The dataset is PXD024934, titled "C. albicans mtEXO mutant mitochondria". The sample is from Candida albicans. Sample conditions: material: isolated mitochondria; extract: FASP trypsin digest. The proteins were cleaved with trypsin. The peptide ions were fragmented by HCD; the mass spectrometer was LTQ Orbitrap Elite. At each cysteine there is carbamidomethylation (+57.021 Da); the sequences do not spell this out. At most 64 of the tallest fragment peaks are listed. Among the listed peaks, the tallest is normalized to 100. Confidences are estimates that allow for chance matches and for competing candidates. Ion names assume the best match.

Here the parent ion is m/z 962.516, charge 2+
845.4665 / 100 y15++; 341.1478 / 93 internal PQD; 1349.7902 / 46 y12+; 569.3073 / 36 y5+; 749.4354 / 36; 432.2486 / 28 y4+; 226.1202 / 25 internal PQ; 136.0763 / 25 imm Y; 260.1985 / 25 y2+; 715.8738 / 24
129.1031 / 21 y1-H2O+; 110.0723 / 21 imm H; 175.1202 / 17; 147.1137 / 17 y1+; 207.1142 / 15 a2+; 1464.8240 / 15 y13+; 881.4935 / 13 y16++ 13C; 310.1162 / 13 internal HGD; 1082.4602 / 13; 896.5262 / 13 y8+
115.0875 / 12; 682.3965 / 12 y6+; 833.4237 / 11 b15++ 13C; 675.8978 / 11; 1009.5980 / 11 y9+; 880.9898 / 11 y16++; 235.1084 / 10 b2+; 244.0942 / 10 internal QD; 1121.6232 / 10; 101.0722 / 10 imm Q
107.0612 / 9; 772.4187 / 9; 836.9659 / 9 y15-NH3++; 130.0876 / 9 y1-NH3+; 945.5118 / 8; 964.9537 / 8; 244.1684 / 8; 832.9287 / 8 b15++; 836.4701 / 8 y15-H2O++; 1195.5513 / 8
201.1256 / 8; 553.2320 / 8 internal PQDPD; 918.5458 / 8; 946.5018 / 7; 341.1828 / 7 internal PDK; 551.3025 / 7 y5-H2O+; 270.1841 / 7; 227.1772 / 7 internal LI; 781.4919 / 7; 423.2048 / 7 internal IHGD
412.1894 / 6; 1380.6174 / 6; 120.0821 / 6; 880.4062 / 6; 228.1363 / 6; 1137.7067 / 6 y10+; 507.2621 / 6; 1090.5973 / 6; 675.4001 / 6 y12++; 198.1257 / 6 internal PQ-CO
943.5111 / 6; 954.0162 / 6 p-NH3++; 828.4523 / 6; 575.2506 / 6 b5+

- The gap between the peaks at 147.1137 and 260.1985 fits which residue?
  The two peaks differ by 113.0848; this matches leucine or isoleucine (L/I), residue mass 113.0841.

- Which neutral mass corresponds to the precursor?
  1923.017 Da [(m/z − 1.00728) × 2].

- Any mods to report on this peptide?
  None to report.

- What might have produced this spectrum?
  YAPQDPDKLTLIHGDLK
Conf.: very strong, 99%